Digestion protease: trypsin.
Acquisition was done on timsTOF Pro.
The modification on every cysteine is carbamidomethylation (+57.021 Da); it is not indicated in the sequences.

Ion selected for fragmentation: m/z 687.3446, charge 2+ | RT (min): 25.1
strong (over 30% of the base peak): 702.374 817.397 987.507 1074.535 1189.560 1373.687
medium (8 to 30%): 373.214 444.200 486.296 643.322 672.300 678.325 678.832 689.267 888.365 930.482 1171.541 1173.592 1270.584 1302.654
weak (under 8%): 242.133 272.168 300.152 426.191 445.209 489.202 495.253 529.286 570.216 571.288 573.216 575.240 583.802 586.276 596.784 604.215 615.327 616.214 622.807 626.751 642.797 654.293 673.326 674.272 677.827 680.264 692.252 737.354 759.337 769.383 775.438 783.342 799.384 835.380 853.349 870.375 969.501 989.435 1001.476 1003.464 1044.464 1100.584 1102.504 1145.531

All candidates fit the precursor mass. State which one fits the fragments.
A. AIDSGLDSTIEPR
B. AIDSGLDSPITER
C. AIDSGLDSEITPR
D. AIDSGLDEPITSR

C. The number of matched b and y ions is 11 for A, 11 for B, 14 for C and 9 for D.

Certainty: very strong
Peak identities: 272.168 [y2+ +PR], 373.214 [y3+ +T], 486.296 [y4+ +I], 702.374 [y6+ +SE], 817.397 [y7+ +D], 930.482 [y8+ +L], 987.507 [y9+ +G], 1074.535 [y10+ +S], 1189.560 [y11+ +D], 1302.654 [y12+ +I], 300.152 [b3+ +AID], 444.200 [b5+ +SG], 759.337 [b8+ +LDS], 1001.476 [b10+ +EI], 1102.504 [b11+ +T], 799.384 [y7-H2O+], 969.501 [y9-H2O+], 1171.541 [y11-H2O+], 586.276 [y11-H2O++], 643.322 [y12-NH3++], 426.191 [b5-H2O+], 654.293 [b7-H2O+], 870.375 [b9-H2O+], 678.325 [precursor-H2O++], 678.832 [precursor-NH3++], 1373.687 [precursor+]